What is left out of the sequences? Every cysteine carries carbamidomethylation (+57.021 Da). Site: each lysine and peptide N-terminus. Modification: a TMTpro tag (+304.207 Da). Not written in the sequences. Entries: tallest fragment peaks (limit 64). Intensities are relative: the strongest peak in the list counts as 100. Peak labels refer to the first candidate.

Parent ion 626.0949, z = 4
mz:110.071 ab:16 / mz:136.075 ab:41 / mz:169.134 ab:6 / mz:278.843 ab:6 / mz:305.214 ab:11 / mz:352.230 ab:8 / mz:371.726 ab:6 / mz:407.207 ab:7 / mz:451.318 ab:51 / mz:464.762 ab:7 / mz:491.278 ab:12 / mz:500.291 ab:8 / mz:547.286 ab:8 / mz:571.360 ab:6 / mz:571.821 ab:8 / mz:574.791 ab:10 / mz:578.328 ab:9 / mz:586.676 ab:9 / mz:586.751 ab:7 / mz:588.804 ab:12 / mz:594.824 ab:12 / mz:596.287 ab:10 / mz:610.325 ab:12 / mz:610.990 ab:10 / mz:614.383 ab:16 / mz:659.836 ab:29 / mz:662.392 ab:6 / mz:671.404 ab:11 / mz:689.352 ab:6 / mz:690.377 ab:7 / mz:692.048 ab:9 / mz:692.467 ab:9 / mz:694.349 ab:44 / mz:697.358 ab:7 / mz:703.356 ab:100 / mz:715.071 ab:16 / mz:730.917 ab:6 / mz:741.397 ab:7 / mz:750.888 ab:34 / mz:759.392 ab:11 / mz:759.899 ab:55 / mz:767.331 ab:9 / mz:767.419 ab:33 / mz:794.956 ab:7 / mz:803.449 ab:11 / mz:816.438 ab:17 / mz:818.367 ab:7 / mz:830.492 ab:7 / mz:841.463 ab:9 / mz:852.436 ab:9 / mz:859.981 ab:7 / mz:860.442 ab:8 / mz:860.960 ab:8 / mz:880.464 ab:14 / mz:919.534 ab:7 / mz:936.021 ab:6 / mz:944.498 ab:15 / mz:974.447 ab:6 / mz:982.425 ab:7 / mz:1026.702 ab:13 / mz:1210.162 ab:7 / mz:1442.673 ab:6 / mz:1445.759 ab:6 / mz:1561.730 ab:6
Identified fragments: [(451.318, "y1"), (614.383, "y2"), (671.404, "y3"), (371.726, "y4 2+"), (578.328, "b2"), (588.804, "b7 2+"), (659.836, "b9 2+"), (703.356, "b10 2+"), (759.899, "b11 2+"), (816.438, "b12 2+"), (880.464, "b13 2+"), (944.498, "b15 2+"), (694.349, "b10-H2O 2+"), (750.888, "b11-H2O 2+"), (136.075, "Y immonium"), (305.214, "tag ion")]
Candidates:
- CLPDRETAASLLQAGYK	almost certain
Elemental formula: C97[13C]14H183N25[15N]4O33S
Precursor error: -4.0 ppm
From protein: Prothrombin (F2, P00734)
Protein positions: 482-498
Residues whose order the peaks leave open: C1-L2, P3-T7

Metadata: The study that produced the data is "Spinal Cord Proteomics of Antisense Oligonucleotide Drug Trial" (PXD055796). This sample is of Homo sapiens origin. Sample conditions: run type: fraction series; material: spinal cord tissue; extract: high-pH reversed-phase peptide fraction; fraction: 05. Proteolytic enzyme: trypsin. MS/MS on Orbitrap Astral, fragmentation by HCD.